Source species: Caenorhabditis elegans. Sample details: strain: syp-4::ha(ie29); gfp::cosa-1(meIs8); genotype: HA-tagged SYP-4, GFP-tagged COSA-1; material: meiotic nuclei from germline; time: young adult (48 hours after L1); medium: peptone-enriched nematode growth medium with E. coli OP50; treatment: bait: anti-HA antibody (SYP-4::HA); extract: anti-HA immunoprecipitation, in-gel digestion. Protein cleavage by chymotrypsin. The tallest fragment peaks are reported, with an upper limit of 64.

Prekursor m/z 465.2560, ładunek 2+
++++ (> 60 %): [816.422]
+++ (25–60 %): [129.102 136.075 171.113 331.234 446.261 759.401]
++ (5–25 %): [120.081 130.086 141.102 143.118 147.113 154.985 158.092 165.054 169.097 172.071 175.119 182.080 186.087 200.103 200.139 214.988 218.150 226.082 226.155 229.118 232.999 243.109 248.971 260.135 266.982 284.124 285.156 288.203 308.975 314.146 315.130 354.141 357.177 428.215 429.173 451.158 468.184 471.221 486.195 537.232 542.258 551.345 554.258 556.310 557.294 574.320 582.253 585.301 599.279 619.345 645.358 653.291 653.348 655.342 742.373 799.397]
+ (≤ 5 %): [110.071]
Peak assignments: 147.113: y1 +K; 218.150: y2 +A; 331.234: y3 +L; 446.261: y4 +D; 574.320: y5 +Q; 645.358: y6 +A; 759.401: y7 +N; 816.422: y8 +G; 171.113: b2 +IG; 285.156: b3 +N; 599.279: b6 +AQD; 129.102: y1-H2O; 130.086: y1-NH3; 200.139: y2-H2O; 556.310: y5-H2O; 557.294: y5-NH3; 742.373: y7-NH3; 799.397: y8-NH3; 582.253: b6-NH3; 143.118: a2; 158.092: internal NA-CO; 172.071: internal GN; 186.087: internal NA; 200.103: internal AQ; 229.118: internal DL; 243.109: internal GNA; 314.146: internal NAQ; 315.130: internal AQD; 357.177: internal QDL; 428.215: internal AQDL; 429.173: internal NAQD
Best candidate: IGNAQDLAK [0.99]
PTMs: none; Calculated monoisotopic mass: 928.4978 Da; Precursor error: -0.4 ppm; Bonds covered: 8 of 8; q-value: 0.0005; Species: Caenorhabditis elegans; Neutral mass: 928.497 Da